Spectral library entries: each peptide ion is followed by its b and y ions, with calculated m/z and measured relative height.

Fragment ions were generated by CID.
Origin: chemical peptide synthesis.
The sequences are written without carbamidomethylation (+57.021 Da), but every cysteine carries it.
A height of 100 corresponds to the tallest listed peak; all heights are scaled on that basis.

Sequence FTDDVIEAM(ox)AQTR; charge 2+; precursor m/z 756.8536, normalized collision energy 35
  (249.123 2) [b2]
  (276.167 8) [y2]
  (347.171 1) [y6^2+]
  (364.150 3) [b3]
  (404.225 9) [y3]
  (468.234 1) [y8^2+]
  (475.262 26) [y4]
  (479.177 11) [b4]
  (517.769 1) [y9^2+]
  (575.282 1) [y10^2+]
  (578.246 29) [b5]
  (622.298 30) [y5]
  (632.796 3) [y11^2+]
  (683.319 1) [y12^2+]
  (691.330 25) [b6]
  (693.335 54) [y6]
  (820.372 14) [b7]
  (822.377 92) [y7]
  (891.409 12) [b8]
  (935.461 100) [y8]
  (1034.530 10) [y9]
  (1038.445 12) [b9]
  (1109.482 8) [b10]
  (1149.557 5) [y10]
  (1237.541 11) [b11]
  (1264.584 8) [y11]
  (1338.588 4) [b12]
  (1365.631 1) [y12]

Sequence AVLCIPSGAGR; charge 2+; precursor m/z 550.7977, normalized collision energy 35
  (171.113 3) [b2]
  (175.119 1) [y1]
  (224.119 1) [y5^2+]
  (232.140 3) [y2]
  (272.646 1) [y6^2+]
  (284.197 8) [b3]
  (303.178 1) [y3]
  (329.188 1) [y7^2+]
  (360.199 3) [y4]
  (409.203 5) [y8^2+]
  (444.228 20) [b4]
  (447.231 3) [y5]
  (465.745 100) [y9^2+]
  (515.279 2) [y10^2+]
  (544.284 73) [y6]
  (557.312 39) [b5]
  (654.364 2) [b6]
  (657.368 34) [y7]
  (741.396 2) [b7]
  (798.418 1) [b8]
  (817.398 35) [y8]
  (869.455 4) [b9]
  (926.476 1) [b10]
  (930.483 12) [y9]
  (1029.551 1) [y10]

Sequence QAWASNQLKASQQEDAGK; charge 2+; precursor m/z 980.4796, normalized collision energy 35
  (275.171 7) [y3]
  (386.182 10) [b3]
  (390.198 18) [y4]
  (457.219 4) [b4]
  (467.217 2) [y9^2+]
  (514.270 4) [b9^2+]
  (519.241 11) [y5]
  (544.251 3) [b5]
  (647.299 12) [y6]
  (657.333 2) [b12^2+]
  (658.294 3) [b6]
  (708.857 5) [y13^2+]
  (721.363 6) [b13^2+]
  (752.374 29) [y14^2+]
  (775.358 11) [y7]
  (785.884 5) [b14^2+]
  (786.353 10) [b7]
  (787.892 22) [y15^2+]
  (843.398 1) [b15^2+]
  (862.390 55) [y8]
  (878.916 3) [b16^2+]
  (880.932 75) [y16^2+]
  (899.437 20) [b8]
  (907.427 19) [b17^2+]
  (916.450 100) [y17^2+]
  (933.427 89) [y9]
  (1027.532 9) [b9]
  (1061.522 58) [y10]
  (1098.569 24) [b10]
  (1174.606 38) [y11]
  (1185.601 6) [b11]
  (1302.665 14) [y12]
  (1313.660 4) [b12]
  (1416.708 11) [y13]
  (1441.718 5) [b13]
  (1503.740 23) [y14]
  (1570.761 6) [b14]
  (1574.777 11) [y15]
  (1685.788 29) [b15]
  (1756.825 1) [b16]
  (1760.856 3) [y16]
  (1813.846 2) [b17]
  (1831.893 2) [y17]

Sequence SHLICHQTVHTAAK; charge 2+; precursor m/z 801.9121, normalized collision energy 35
  (225.098 4) [b2]
  (289.187 7) [y3]
  (338.182 62) [b3]
  (364.208 1) [y7^2+]
  (390.235 18) [y4]
  (451.266 21) [b4]
  (496.767 2) [y9^2+]
  (527.294 35) [y5]
  (576.783 6) [y10^2+]
  (607.298 12) [b10^2+]
  (611.297 21) [b5]
  (626.362 19) [y6]
  (633.325 7) [y11^2+]
  (657.822 18) [b11^2+]
  (689.867 79) [y12^2+]
  (693.341 46) [b12^2+]
  (727.410 32) [y7]
  (728.859 100) [b13^2+]
  (748.356 25) [b6]
  (758.396 16) [y13^2+]
  (855.468 25) [y8]
  (876.414 31) [b7]
  (977.462 12) [b8]
  (992.527 51) [y9]
  (1076.531 53) [b9]
  (1152.558 93) [y10]
  (1213.589 30) [b10]
  (1265.642 61) [y11]
  (1314.637 11) [b11]
  (1378.726 17) [y12]
  (1385.674 8) [b12]
  (1456.711 1) [b13]

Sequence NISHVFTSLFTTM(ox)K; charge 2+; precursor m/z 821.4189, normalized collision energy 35
  (294.148 3) [y2]
  (315.166 1) [b3]
  (395.196 8) [y3]
  (400.208 1) [b7^2+]
  (422.218 1) [y7^2+]
  (452.225 18) [b4]
  (496.244 13) [y4]
  (500.267 1) [b9^2+]
  (546.276 1) [y9^2+]
  (551.294 49) [b5]
  (573.801 3) [b10^2+]
  (624.325 1) [b11^2+]
  (643.312 16) [y5]
  (664.339 42) [y11^2+]
  (698.362 26) [b6]
  (707.855 83) [y12^2+]
  (756.396 11) [y6]
  (764.397 8) [y13^2+]
  (799.410 18) [b7]
  (843.428 24) [y7]
  (886.442 4) [b8]
  (944.476 33) [y8]
  (999.526 11) [b9]
  (1091.544 100) [y9]
  (1146.594 20) [b10]
  (1190.613 43) [y10]
  (1247.642 6) [b11]
  (1327.672 9) [y11]
  (1348.690 3) [b12]
  (1414.703 14) [y12]
  (1495.725 2) [b13]
  (1527.788 1) [y13]

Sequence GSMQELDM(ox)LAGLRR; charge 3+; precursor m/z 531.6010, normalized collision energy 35
  (166.114 1) [y2^2+]
  (175.119 3) [y1]
  (251.166 4) [y4^2+]
  (276.101 4) [b3]
  (286.685 2) [y5^2+]
  (331.220 1) [y2]
  (343.227 2) [y6^2+]
  (404.160 5) [b4]
  (416.745 14) [y7^2+]
  (474.258 24) [y8^2+]
  (501.326 5) [y4]
  (530.800 1) [y9^2+]
  (533.202 1) [b5]
  (572.363 2) [y5]
  (595.322 47) [y10^2+]
  (646.286 3) [b6]
  (659.351 100) [y11^2+]
  (685.447 1) [y6]
  (709.842 1) [b13^2+]
  (724.871 72) [y12^2+]
  (761.313 2) [b7]
  (832.482 1) [y7]
  (908.349 1) [b8]
  (947.509 1) [y8]
  (1021.433 1) [b9]
  (1092.470 1) [b10]
  (1149.491 1) [b11]
  (1262.576 1) [b12]

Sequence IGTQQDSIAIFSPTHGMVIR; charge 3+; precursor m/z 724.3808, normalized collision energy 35
  (272.160 2) [b3]
  (288.170 1) [y5^2+]
  (288.203 1) [y2]
  (356.700 7) [y6^2+]
  (387.271 2) [y3]
  (400.219 3) [b4]
  (407.224 2) [y7^2+]
  (455.750 40) [y8^2+]
  (499.266 13) [y9^2+]
  (518.312 2) [y4]
  (528.278 4) [b5]
  (572.800 22) [y10^2+]
  (575.333 17) [y5]
  (643.305 5) [b6]
  (664.861 32) [y12^2+]
  (712.392 38) [y6]
  (721.403 1) [y13^2+]
  (730.337 1) [b7]
  (798.904 1) [b15^2+]
  (813.440 7) [y7]
  (822.432 46) [y15^2+]
  (827.415 2) [b16^2+]
  (843.421 4) [b8]
  (886.462 72) [y16^2+]
  (892.935 2) [b17^2+]
  (910.493 100) [y8]
  (914.458 13) [b9]
  (942.470 10) [b18^2+]
  (950.491 19) [y17^2+]
  (997.525 10) [y9]
  (1001.015 10) [y18^2+]
  (1027.542 14) [b10]
  (1029.526 35) [y19^2+]
  (1144.593 7) [y10]
  (1174.610 2) [b11]
  (1257.677 1) [y11]
  (1261.642 6) [b12]
  (1328.714 1) [y12]
  (1358.695 1) [b13]
  (1441.798 1) [y13]
  (1459.743 1) [b14]
  (1643.857 1) [y15]

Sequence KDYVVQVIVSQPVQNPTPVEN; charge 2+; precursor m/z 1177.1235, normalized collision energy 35
  (361.172 1) [y3]
  (407.193 1) [b3]
  (458.225 16) [y4]
  (506.261 4) [b4]
  (559.272 2) [y5]
  (566.324 1) [b10^2+]
  (605.329 10) [b5]
  (656.325 20) [y6]
  (728.414 1) [b13^2+]
  (733.388 6) [b6]
  (770.368 16) [y7]
  (792.443 1) [b14^2+]
  (832.456 30) [b7]
  (849.465 1) [b15^2+]
  (898.427 9) [y8]
  (945.540 47) [b8]
  (948.515 3) [b17^2+]
  (997.041 1) [b18^2+]
  (997.495 3) [y9]
  (1044.609 72) [b9]
  (1046.575 15) [b19^2+]
  (1094.548 100) [y10]
  (1111.097 8) [b20^2+]
  (1131.641 20) [b10]
  (1222.606 10) [y11]
  (1259.699 62) [b11]
  (1309.638 47) [y12]
  (1356.752 2) [b12]
  (1408.707 27) [y13]
  (1455.821 10) [b13]
  (1521.791 17) [y14]
  (1583.879 15) [b14]
  (1620.859 3) [y15]
  (1697.922 17) [b15]
  (1748.918 5) [y16]
  (1794.975 1) [b16]
  (1847.986 2) [y17]
  (1896.023 11) [b17]
  (1947.055 1) [y18]

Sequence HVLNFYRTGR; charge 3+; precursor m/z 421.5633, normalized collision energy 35
  (167.098 1) [y3^2+]
  (175.119 1) [y1]
  (232.140 1) [y2]
  (232.634 1) [b4^2+]
  (237.135 16) [b2]
  (245.148 1) [y4^2+]
  (306.169 1) [b5^2+]
  (326.680 1) [y5^2+]
  (333.188 2) [y3]
  (350.219 1) [b3]
  (387.700 1) [b6^2+]
  (400.214 8) [y6^2+]
  (457.236 4) [y7^2+]
  (464.262 2) [b4]
  (465.751 1) [b7^2+]
  (489.289 1) [y4]
  (513.778 100) [y8^2+]
  (516.275 1) [b8^2+]
  (544.785 1) [b9^2+]
  (563.312 60) [y9^2+]
  (611.330 2) [b5]
  (652.353 1) [y5]
  (799.421 1) [y6]
  (913.464 1) [y7]
  (1026.548 1) [y8]

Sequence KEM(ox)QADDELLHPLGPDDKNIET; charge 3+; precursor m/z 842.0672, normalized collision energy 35
  (249.108 1) [y2]
  (258.145 2) [b2]
  (267.123 1) [b4^2+]
  (360.155 1) [b6^2+]
  (360.182 1) [y6^2+]
  (362.192 1) [y3]
  (405.180 3) [b3]
  (466.222 3) [y8^2+]
  (476.235 3) [y4]
  (482.190 4) [b8^2+]
  (494.733 3) [y9^2+]
  (533.239 3) [b4]
  (538.732 10) [b9^2+]
  (551.275 1) [y10^2+]
  (595.274 8) [b10^2+]
  (599.801 17) [y11^2+]
  (604.276 11) [b5]
  (604.330 11) [y5]
  (663.803 93) [b11^2+]
  (668.331 23) [y12^2+]
  (712.330 11) [b12^2+]
  (719.303 51) [b6]
  (719.357 51) [y6]
  (724.873 8) [y13^2+]
  (768.872 80) [b13^2+]
  (781.415 40) [y14^2+]
  (797.383 92) [b14^2+]
  (834.330 15) [b7]
  (834.384 15) [y7]
  (845.909 1) [b15^2+]
  (845.936 1) [y15^2+]
  (903.422 75) [b16^2+]
  (903.449 75) [y16^2+]
  (931.437 25) [y8]
  (960.936 76) [b17^2+]
  (960.963 76) [y17^2+]
  (963.372 16) [b8]
  (988.458 29) [y9]
  (996.481 15) [y18^2+]
  (1024.983 44) [b18^2+]
  (1060.511 9) [y19^2+]
  (1076.456 22) [b9]
  (1082.005 12) [b19^2+]
  (1101.542 12) [y10]
  (1134.028 10) [y20^2+]
  (1138.547 34) [b20^2+]
  (1189.541 62) [b10]
  (1198.550 100) [y21^2+]
  (1198.595 100) [y11]
  (1203.068 8) [b21^2+]
  (1326.599 20) [b11]
  (1335.654 4) [y12]
  (1423.652 1) [b12]
  (1448.738 1) [y13]
  (1536.736 1) [b13]
  (1561.822 1) [y14]
  (1593.758 1) [b14]
  (1805.837 1) [b16]
  (1805.892 1) [y16]
  (1920.864 1) [b17]
  (1920.919 1) [y17]

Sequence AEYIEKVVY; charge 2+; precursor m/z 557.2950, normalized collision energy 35
  (182.081 30) [y1]
  (201.087 9) [b2]
  (281.150 18) [y2]
  (319.181 2) [y5^2+]
  (364.150 10) [b3]
  (367.690 1) [b6^2+]
  (380.218 1) [y3]
  (417.224 6) [b7^2+]
  (457.255 14) [y7^2+]
  (466.758 24) [b8^2+]
  (477.234 10) [b4]
  (508.313 6) [y4]
  (521.776 1) [y8^2+]
  (606.277 6) [b5]
  (637.356 19) [y5]
  (734.372 4) [b6]
  (750.440 14) [y6]
  (833.440 42) [b7]
  (913.503 29) [y7]
  (932.509 100) [b8]
  (1042.546 1) [y8]

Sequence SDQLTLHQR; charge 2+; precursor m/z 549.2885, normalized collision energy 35
  (175.119 6) [y1]
  (203.066 5) [b2]
  (277.164 1) [y4^2+]
  (303.178 32) [y2]
  (327.688 2) [y5^2+]
  (331.125 22) [b3]
  (384.230 4) [y6^2+]
  (398.203 2) [b7^2+]
  (440.236 86) [y3]
  (444.209 15) [b4]
  (448.259 68) [y7^2+]
  (462.233 1) [b8^2+]
  (505.773 10) [y8^2+]
  (545.257 1) [b5]
  (553.320 7) [y4]
  (654.368 100) [y5]
  (658.341 6) [b6]
  (767.452 45) [y6]
  (795.400 21) [b7]
  (895.511 5) [y7]
  (923.458 10) [b8]
  (1010.538 1) [y8]

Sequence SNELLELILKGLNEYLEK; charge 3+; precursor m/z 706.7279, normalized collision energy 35
  (202.082 2) [b2]
  (276.155 2) [y2]
  (331.125 9) [b3]
  (341.176 2) [y5^2+]
  (389.239 2) [y3]
  (398.198 2) [y6^2+]
  (444.209 9) [b4]
  (483.251 6) [y8^2+]
  (547.298 23) [y9^2+]
  (552.303 7) [y4]
  (557.293 14) [b5]
  (577.345 5) [b10^2+]
  (603.840 21) [y10^2+]
  (660.382 15) [y11^2+]
  (662.398 32) [b12^2+]
  (681.345 13) [y5]
  (686.336 12) [b6]
  (716.924 16) [y12^2+]
  (719.419 2) [b13^2+]
  (781.445 54) [y13^2+]
  (795.388 22) [y6]
  (799.420 5) [b7]
  (837.987 100) [y14^2+]
  (865.472 4) [b15^2+]
  (894.529 79) [y15^2+]
  (908.472 4) [y7]
  (912.504 5) [b8]
  (922.014 7) [b16^2+]
  (965.494 29) [y8]
  (986.536 5) [b17^2+]
  (1016.072 3) [y17^2+]
  (1025.588 5) [b9]
  (1093.589 1) [y9]
  (1153.683 2) [b10]
  (1210.704 2) [b11]
  (1323.788 1) [b12]
  (1561.884 1) [y13]
  (1566.874 1) [b14]